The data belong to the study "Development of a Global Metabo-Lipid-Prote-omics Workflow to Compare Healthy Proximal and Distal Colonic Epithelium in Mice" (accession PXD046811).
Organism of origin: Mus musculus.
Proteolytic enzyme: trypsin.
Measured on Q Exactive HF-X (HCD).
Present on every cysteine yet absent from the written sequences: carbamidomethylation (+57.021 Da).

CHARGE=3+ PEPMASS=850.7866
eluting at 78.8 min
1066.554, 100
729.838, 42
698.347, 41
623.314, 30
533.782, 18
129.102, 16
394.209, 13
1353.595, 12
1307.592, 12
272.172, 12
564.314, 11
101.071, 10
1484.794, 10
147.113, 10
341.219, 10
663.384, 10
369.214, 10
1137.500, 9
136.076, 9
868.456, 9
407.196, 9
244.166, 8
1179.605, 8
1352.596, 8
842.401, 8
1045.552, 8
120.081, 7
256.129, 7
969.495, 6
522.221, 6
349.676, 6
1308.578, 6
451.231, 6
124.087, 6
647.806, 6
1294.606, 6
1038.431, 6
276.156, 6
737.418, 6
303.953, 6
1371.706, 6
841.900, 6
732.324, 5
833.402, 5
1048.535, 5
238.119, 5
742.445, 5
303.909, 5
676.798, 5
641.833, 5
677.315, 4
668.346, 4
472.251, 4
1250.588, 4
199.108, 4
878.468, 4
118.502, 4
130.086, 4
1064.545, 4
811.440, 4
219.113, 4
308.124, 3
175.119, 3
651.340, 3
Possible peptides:
- LKASSLAASESPASALPTGIPEAEPR	90%
Mods: none; Mass error: +1.7 ppm; Matched intensity: 42%; Backbone bonds with an ion: 10 of 25; Protein match: NHS-like protein 3 (Nhsl3, A2A7S8); Residues: 857-882; Organism: Mus musculus; Neutral mass: 2549.338 Da; Residues the ladder does not order: L1-A8, S9-S11, P12-A15, G19-I20, P21-E22, A23-E24
Matched peaks:
175.119  y1
272.172  y2
472.251  y4
698.347  y6
349.676  y6(2+)
868.456  y8
969.495  y9
1066.554  y10
533.782  y10(2+)
742.445  b8
1045.552  b11
1371.706  b15
1484.794  b16
1048.535  y10-H2O
641.833  b14-H2O(2+)
1179.605  b25-H2O(2+)
238.119  internal SPA-H2O
256.129  internal SPA
369.214  internal SALP